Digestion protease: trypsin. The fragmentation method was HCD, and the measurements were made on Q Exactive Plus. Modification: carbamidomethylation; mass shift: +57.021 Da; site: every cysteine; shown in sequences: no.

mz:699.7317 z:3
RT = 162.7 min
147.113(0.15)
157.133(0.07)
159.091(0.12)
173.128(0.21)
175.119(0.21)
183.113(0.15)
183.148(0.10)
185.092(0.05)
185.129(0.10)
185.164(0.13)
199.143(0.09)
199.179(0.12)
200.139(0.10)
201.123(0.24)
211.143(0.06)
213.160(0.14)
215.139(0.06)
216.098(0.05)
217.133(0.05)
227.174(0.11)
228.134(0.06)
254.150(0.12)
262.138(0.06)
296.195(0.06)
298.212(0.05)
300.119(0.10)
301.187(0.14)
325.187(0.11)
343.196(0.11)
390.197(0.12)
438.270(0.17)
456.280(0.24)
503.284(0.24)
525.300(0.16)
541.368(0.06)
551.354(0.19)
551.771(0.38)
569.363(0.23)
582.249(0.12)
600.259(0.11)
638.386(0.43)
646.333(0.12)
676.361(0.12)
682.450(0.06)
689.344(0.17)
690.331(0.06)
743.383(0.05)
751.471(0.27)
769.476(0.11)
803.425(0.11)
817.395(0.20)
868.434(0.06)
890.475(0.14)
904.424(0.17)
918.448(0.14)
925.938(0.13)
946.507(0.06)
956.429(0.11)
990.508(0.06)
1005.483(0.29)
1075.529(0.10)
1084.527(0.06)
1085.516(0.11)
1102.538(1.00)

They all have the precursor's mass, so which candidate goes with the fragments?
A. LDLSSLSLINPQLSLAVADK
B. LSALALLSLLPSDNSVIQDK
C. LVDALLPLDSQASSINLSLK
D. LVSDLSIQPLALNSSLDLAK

Answer: B, LSALALLSLLPSDNSVIQDK. In terms of matched b and y ions, the counts are 3 for A, 14 for B, 2 for C and 2 for D.

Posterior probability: 0.98
Fragment ions:
147.11,y1
262.14,y2
390.20,y3
503.28,y4
803.43,y7
918.45,y8
1005.48,y9
1102.54,y10
551.77,y10++
201.12,b2
456.28,b5
569.36,b6
682.45,b7
769.48,b8
1084.53,y10-H2O
1085.52,y10-NH3
183.11,b2-H2O
254.15,b3-H2O
438.27,b5-H2O
551.35,b6-H2O
751.47,b8-H2O
173.13,a2
541.37,a6
157.13,internal AL-CO
183.15,internal LP-CO
185.09,internal PS
185.13,internal AL
185.16,internal VI-CO
199.18,internal LL-CO
211.14,internal LP
213.16,internal VI
227.17,internal LL
298.21,internal LAL
300.12,internal PSD
343.20,internal SALA
600.26,internal PSDNSV